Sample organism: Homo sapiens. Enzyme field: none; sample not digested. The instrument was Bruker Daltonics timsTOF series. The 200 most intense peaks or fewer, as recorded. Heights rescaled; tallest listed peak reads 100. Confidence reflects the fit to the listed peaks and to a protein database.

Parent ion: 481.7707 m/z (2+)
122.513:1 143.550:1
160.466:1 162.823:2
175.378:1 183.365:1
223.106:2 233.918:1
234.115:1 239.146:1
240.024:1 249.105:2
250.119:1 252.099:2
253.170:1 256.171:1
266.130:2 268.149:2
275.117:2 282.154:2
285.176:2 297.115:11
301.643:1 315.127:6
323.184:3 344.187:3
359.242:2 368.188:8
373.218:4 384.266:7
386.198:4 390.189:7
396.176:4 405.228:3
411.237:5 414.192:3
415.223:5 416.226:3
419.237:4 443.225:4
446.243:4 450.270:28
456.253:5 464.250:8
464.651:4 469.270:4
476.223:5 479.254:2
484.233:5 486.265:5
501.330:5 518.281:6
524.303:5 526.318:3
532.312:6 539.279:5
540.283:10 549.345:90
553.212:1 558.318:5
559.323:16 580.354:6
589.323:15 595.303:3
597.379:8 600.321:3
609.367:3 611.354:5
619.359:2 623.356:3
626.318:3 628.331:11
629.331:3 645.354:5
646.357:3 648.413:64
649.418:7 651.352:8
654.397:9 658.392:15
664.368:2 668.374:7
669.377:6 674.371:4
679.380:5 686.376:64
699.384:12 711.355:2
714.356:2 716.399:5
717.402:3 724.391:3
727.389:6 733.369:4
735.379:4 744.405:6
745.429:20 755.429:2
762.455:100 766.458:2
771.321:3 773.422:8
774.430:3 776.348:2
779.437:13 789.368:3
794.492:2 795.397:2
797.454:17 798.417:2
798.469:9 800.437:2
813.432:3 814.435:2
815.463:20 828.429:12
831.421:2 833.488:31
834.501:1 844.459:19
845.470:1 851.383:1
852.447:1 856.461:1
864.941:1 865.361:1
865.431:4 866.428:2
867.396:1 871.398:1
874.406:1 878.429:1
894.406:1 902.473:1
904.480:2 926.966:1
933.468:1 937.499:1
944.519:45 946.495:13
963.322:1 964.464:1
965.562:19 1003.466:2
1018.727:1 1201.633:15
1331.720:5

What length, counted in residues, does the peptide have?
Its length is 8 residues.

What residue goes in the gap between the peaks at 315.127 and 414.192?
Spacing 99.065 -> valine (V), residue mass 99.068.

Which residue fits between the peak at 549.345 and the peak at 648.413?
The distance between the peaks is 99.068, which fits the residue mass of valine (V), 99.068.

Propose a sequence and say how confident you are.
EANVVRKF - almost certain, 99%

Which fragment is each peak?
762.455 (y_6) | 549.345 (y_4) | 648.413 (y_5) | 833.488 (y_7) | 745.429 (y_6-NH3) | 797.454 (b_7) | 779.437 (b_7-H2O) | 297.115 (b_3-H2O) | 798.469 (b_7 isotope) | 651.352 (b_6-H2O) | 384.266 (int VRK) | 649.418 (y_5 isotope) | 315.127 (b_3) | 532.312 (y_4-NH3) | 386.198 (a_4) | 373.218 (y_6-NH3^2) | 414.192 (b_4) | 834.501 (y_7 isotope) | 256.171 (int VR)

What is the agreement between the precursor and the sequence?
The error is -8.0 ppm, given a calculated m/z of 481.7745.